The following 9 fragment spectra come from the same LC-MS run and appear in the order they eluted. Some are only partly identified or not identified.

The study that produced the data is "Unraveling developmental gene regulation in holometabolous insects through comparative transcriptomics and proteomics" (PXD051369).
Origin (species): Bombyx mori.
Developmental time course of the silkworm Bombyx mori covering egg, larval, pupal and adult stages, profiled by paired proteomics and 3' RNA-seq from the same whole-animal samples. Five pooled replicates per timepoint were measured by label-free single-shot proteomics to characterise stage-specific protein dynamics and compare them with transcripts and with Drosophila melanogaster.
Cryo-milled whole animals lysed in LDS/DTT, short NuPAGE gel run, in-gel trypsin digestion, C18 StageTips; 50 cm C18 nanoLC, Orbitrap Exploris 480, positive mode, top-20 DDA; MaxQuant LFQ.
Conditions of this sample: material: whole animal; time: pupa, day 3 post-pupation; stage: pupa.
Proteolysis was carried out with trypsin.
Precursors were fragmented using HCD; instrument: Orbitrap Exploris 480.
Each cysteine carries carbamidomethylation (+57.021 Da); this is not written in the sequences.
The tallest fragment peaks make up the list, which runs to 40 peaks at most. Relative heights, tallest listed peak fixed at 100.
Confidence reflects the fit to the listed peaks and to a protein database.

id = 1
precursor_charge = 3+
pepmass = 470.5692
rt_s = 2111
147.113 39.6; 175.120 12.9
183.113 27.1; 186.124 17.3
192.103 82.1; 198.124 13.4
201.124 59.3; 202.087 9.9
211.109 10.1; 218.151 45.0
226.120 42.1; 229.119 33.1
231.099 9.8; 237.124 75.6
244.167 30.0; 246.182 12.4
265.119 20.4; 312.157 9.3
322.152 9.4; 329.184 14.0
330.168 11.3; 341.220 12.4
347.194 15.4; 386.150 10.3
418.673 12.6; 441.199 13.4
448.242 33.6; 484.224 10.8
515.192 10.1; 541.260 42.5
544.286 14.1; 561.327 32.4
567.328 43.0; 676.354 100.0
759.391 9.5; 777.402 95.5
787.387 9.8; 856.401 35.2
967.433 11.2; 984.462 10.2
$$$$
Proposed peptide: EVVPQCEPSHVK at M+1 [high, 99%]
Share of listed intensity explained: 30%
Bond coverage: 7 of 11
Ion assignments:
mz,ion
147.11,y1
201.12,a2
211.11,b2-18
229.12,b2
246.18,y2
322.15,int(PSH)
386.15,int(PQC)
484.22,y8-17^2+
515.19,int(PQCE)
541.26,y9^2+
567.33,y5
856.40,y7
967.43,y8-17
984.46,y8

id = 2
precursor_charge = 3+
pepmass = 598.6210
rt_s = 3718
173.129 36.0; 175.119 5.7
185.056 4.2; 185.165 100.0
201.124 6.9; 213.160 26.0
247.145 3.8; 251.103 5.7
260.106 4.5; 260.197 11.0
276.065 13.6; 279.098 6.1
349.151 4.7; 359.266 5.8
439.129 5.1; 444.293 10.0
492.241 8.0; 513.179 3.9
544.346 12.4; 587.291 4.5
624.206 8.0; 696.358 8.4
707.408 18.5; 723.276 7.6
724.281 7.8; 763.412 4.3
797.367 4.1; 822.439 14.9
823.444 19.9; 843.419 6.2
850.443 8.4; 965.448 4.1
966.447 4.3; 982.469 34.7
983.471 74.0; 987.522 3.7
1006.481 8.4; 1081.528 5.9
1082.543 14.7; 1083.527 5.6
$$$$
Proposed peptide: TVDYAADAHSGFN[+0.9840]AVVR [fairly high, 85%]
Error: +1.8 ppm
Share of listed intensity explained: 15%
Bond coverage: 6 of 16
Ion assignments:
mz,ion
173.13,a2
175.12,y1
201.12,b2
444.29,y4
587.29,y11^2+
763.41,y7
797.37,y15^2+
850.44,y8

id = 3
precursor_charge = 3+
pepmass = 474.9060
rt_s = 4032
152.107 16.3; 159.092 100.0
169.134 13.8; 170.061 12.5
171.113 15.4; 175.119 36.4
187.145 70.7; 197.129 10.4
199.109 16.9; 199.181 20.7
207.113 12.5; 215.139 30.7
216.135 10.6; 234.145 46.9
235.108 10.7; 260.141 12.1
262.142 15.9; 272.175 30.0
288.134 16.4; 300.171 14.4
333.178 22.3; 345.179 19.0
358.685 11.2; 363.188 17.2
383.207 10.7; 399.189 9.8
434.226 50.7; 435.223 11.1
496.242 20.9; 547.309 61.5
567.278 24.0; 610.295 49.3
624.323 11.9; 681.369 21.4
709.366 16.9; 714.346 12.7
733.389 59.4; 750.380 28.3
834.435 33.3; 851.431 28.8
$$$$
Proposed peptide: [+42.0106]-AREPNVFAYADK [low, 60%]
Ion assignments:
mz,ion
262.14,y2
333.18,y3
567.28,y5
610.30,b5
681.37,a6
709.37,b6
714.35,y6

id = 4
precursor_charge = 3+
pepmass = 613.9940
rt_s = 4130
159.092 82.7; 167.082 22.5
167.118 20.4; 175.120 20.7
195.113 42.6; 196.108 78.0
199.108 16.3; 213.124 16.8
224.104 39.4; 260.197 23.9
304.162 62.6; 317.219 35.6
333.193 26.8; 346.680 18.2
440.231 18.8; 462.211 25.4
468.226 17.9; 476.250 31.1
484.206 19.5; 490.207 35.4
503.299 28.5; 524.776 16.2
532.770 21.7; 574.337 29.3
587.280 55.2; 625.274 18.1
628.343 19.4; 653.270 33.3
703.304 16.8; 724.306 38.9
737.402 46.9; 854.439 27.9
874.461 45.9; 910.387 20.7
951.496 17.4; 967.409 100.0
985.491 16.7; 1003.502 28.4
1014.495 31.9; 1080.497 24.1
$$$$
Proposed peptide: HFIFFVQEFNLIER at M+1 [very low, 30%]
Ion assignments:
mz,ion
175.12,y1
304.16,y2
346.68,b5^2+
524.78,b8^2+

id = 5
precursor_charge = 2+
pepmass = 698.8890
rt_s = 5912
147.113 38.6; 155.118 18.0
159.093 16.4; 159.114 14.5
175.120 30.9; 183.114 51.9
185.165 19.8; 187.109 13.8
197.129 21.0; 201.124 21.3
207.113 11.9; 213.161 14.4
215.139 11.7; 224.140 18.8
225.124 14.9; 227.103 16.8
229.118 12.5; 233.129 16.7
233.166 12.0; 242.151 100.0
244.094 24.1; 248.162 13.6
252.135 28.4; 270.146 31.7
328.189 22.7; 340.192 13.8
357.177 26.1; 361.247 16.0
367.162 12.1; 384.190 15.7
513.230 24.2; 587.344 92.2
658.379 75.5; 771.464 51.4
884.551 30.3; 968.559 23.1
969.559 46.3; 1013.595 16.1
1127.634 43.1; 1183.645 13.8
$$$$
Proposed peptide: [+42.0106]-NINELIAPELTK [medium, 75%]
Ion assignments:
mz,ion
147.11,y1
197.13,int(LT-18)
215.14,int(LT)
227.10,int(PE)
242.15,a2
244.09,int(NE)
248.16,y2
252.14,b2-18
270.15,b2
357.18,int(INE)
361.25,y3
367.16,b3-17
384.19,b3
513.23,b4
587.34,y5
658.38,y6
771.46,y7
884.55,y8
1013.60,y9
1127.63,y10

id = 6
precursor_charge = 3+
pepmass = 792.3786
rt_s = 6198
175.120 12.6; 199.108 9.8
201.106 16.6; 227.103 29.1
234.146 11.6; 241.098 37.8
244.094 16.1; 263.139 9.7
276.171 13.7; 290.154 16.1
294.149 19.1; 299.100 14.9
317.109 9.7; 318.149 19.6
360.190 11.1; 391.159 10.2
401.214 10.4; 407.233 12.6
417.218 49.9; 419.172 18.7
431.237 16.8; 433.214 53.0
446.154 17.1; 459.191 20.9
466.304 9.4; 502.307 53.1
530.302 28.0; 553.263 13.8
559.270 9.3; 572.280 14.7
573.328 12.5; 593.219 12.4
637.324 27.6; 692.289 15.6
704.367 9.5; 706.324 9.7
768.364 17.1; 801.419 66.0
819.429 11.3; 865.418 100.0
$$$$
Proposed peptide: N[+0.9840]SNEFVIFKEDSVPMTEIM[+15.9949]K [medium, 75%]; or NSN[+0.9840]EFVIFKEDSVPMTEIM[+15.9949]K [very low, 25%]
The peaks do not settle the modification site.
Ion assignments (first sequence):
mz,ion
294.15,y2
299.10,b3-18
317.11,b3
401.21,y7-64^2+
407.23,y3
433.21,y7^2+
446.15,b4
459.19,int(PMTE)
572.28,int(PMTEI)
573.33,y5-64
593.22,b5
637.32,y5
692.29,b6
704.37,y6-64
706.32,b12^2+
768.36,y6
801.42,y7-64
865.42,y7

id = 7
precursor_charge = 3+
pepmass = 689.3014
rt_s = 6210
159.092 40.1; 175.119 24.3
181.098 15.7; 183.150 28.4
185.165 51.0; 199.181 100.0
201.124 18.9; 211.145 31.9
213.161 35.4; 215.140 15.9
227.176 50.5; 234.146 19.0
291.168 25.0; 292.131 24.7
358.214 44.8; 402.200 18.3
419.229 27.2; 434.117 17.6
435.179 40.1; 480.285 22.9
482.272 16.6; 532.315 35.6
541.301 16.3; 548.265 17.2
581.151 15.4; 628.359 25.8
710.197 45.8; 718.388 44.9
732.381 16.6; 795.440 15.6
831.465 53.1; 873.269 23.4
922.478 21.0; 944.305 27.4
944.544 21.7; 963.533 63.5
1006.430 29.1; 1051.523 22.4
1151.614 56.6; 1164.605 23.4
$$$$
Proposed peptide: [+27.9949]-MNCM[+15.9949]EYAYQLWLQGSK [fairly high, 85%]
Error: +3.9 ppm
Share of listed intensity explained: 32%
Bond coverage: 11 of 15
Ion assignments:
mz,ion
159.09,immonium W
234.15,y2
291.17,y3
402.20,y4-17
419.23,y4
434.12,b3
532.32,y5
581.15,b4
710.20,b5
718.39,y6
831.47,y7
873.27,b6
944.31,b7

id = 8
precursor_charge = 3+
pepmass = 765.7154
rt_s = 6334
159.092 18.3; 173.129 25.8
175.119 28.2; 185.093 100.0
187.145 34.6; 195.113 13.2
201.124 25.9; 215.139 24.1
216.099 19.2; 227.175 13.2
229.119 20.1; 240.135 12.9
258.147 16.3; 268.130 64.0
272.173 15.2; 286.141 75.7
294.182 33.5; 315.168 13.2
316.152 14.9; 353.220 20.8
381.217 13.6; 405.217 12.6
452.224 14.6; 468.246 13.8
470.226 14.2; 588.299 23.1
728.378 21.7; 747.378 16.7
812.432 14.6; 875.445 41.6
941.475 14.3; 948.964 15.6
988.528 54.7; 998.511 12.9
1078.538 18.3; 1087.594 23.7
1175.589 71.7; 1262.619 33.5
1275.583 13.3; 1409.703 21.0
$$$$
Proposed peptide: [+26.0157]-SATISLDTAFSPHENYLQFK [fairly high, 85%]
Error: +1.1 ppm
Share of listed intensity explained: 65%
Bond coverage: 10 of 19
Ion assignments:
mz,ion
173.13,int(IS-28)
185.09,b2
187.15,int(TI-28)
201.12,int(IS)
215.14,int(TI)
229.12,int(LD)
258.15,a3
268.13,b3-18
286.14,b3
294.18,y2
316.15,int(SLD)
381.22,b4-18
405.22,y3-17
468.25,b5-18
588.30,y9^2+
812.43,y6
941.48,y7
948.96,y16^2+
1078.54,y8
1175.59,y9
1262.62,y10
1409.70,y11

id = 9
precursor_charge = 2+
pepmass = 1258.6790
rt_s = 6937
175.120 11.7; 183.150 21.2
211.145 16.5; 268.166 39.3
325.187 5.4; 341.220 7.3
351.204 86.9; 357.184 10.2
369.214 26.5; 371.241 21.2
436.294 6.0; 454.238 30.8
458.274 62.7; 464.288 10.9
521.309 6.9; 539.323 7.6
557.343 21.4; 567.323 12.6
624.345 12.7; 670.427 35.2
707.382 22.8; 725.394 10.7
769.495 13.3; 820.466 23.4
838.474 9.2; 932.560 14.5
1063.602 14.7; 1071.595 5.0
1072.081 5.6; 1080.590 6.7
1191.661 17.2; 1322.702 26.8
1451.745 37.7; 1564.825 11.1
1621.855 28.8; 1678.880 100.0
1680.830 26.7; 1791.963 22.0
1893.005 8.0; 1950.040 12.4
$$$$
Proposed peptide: unknown